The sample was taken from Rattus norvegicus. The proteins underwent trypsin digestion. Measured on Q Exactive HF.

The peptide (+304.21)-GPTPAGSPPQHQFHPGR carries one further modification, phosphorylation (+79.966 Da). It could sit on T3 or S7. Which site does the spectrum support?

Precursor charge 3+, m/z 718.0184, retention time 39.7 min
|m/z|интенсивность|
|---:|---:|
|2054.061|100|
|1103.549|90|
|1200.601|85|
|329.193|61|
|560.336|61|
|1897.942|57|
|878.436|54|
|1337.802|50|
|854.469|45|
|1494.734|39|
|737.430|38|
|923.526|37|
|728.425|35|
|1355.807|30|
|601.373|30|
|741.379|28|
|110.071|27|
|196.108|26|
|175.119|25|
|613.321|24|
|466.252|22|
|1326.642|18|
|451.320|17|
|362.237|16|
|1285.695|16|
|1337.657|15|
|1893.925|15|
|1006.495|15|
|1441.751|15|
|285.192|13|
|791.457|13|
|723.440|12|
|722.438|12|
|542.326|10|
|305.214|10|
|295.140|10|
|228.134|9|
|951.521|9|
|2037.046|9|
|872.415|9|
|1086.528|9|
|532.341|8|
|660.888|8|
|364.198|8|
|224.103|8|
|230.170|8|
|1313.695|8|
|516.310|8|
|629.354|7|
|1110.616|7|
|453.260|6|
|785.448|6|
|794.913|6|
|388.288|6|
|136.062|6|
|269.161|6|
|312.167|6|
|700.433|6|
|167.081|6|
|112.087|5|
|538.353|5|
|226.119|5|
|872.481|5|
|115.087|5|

So it is S7: (+304.21)-GPTPAGS(+79.97)PPQHQFHPGR. The modification must be on S7, not on T3, to fit b3 at 560.336, b5 at 728.425 and b6 at 785.448.

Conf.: 99%
Ion assignments: 110.071 -> imm H, 112.087 -> imm R-17, 175.119 -> y1, 226.119 -> int. PQ, 305.214 -> cleaved tag, 312.167 -> y3-17, 329.193 -> y3, 362.237 -> b1, 466.252 -> y4, 532.341 -> a3, 542.326 -> b3-18, 560.336 -> b3, 613.321 -> y5, 700.433 -> a5, 728.425 -> b5, 741.379 -> y6, 785.448 -> b6, 794.913 -> b13-98^2, 854.469 -> b7-98, 878.436 -> y7, 951.521 -> b8-98, 1006.495 -> y8, 1086.528 -> y9-17, 1103.549 -> y9, 1200.601 -> y10, 1313.695 -> b11-98, 1326.642 -> y12-98, 1441.751 -> b12-98, 1494.734 -> y14-98